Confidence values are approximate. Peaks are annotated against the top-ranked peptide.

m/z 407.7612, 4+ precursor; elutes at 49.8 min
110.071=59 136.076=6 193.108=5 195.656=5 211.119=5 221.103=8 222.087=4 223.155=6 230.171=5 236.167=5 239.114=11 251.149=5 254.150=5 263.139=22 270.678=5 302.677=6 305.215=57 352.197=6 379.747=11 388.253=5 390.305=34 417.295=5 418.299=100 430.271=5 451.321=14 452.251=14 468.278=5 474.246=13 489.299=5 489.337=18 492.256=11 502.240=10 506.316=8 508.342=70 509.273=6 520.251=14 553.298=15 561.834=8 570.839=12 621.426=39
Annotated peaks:
- 110.071: imm H
- 193.108: int. T[-18.0106]H-CO
- 221.103: int. T[-18.0106]H
- 223.155: int. HL-CO
- 251.149: int. HL
- 254.150: int. GLT[-18.0106]
- 305.215: intact tag
- 379.747: y4²⁺
- 390.305: a1
- 418.299: b1
- 451.321: y1
- 489.337: b2
- 506.316: y7²⁺
- 508.342: y2
- 561.834: y8-NH3²⁺
- 621.426: y3
Rank 1: [+304.2071]-LAQGLT[-18.0106]HLGK[+304.2071] - likely, 70%

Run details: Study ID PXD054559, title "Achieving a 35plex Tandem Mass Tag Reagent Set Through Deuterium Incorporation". Material from Homo sapiens was analysed. Recorded for this sample: material: cells. The enzyme used for digestion was trypsin. Acquired with HCD fragmentation.